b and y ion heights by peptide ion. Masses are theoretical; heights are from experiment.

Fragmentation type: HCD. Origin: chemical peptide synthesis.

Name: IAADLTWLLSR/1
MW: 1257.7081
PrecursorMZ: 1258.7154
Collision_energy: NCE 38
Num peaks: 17
175.12 69 y1
185.13 38 b2
256.17 11 b3
262.15 20 y2
371.19 74 b4
375.24 17 y3
484.28 15 b5
488.32 19 y4
585.32 17 b6
674.40 15 y5
771.40 12 b7
775.45 10 y6
884.49 3 b8
888.53 100 y7
1003.56 5 y8
1074.59 2 y9
1145.63 3 y10

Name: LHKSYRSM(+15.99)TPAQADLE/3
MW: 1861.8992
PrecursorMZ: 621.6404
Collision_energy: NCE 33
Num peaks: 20
148.06 84 y1
251.15 100 b2
261.14 48 y2
376.17 2 y3
379.25 9 b3
447.21 1 y4
466.28 5 b4
510.26 2 b8^2
560.78 22 b9^2
575.27 1 y5
609.31 4 b10^2
644.83 62 b11^2
708.86 46 b12^2
744.37 15 b13^2
785.44 2 b6
801.89 86 b14^2
858.43 5 b15^2
1019.51 2 b8
1120.56 5 b9
1288.65 10 b11

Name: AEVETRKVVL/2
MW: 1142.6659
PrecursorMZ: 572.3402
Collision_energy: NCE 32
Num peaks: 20
132.10 8 y1
201.09 100 b2
231.17 27 y2
300.16 13 b3
358.24 4 y6^2
422.77 7 y7^2
429.20 4 b4
457.26 47 b8^2
458.33 4 y4
472.30 39 y8^2
506.79 31 b9^2
536.82 16 y9^2
686.35 5 b6
715.48 37 y6
814.44 37 b7
844.53 69 y7
913.51 31 b8
943.59 79 y8
1012.58 5 b9
1072.64 4 y9

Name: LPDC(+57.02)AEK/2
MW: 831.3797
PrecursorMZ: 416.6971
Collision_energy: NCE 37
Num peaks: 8
147.11 49 y1
211.14 4 b2
276.16 24 y2
347.19 28 y3
360.16 51 y6^2
507.22 71 y4
622.25 100 y5
719.30 64 y6